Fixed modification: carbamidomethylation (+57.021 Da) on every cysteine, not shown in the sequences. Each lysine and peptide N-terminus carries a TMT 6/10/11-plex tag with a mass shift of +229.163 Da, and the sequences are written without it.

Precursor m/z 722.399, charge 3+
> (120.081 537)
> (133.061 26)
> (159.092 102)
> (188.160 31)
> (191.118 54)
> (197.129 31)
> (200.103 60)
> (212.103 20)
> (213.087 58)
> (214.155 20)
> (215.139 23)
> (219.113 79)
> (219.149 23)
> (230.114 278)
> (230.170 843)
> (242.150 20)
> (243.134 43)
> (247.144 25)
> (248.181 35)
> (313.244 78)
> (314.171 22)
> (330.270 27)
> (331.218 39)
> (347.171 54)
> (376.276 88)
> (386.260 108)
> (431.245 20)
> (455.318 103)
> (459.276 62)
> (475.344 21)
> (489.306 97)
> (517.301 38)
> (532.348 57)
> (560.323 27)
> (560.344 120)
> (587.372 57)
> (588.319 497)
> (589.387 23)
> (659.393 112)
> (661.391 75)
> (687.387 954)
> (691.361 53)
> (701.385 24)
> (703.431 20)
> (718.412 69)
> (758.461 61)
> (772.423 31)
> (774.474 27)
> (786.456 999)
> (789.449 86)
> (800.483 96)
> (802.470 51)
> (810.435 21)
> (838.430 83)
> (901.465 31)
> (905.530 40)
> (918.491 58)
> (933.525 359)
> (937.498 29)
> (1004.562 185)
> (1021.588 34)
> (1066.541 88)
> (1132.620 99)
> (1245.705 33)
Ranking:
#1 NSPYFVEWIPNNVK	99%
PTMs: only the fixed ones; Formula: C97[13C]8H155N21[15N]2O26; Calculated monoisotopic mass: 2164.1723 Da; Explained intensity: 27%; Backbone bonds with an ion: 10 of 13; Neutral mass: 2164.175 Da
Marked peaks: 376.276 y1 | 475.344 y2 | 589.387 y3 | 703.431 y4 | 800.483 y5 | 431.245 b2 | 691.361 b4 | 838.430 b5 | 937.498 b6 | 1066.541 b7 | 810.435 a5 | 120.081 imm. F | 159.092 imm. W | 230.170 intact tag

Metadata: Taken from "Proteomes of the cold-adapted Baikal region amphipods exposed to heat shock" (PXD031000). Cleavage enzyme: trypsin. The spectra were recorded on Q Exactive. Note that fragments of known charge are reported as if singly charged.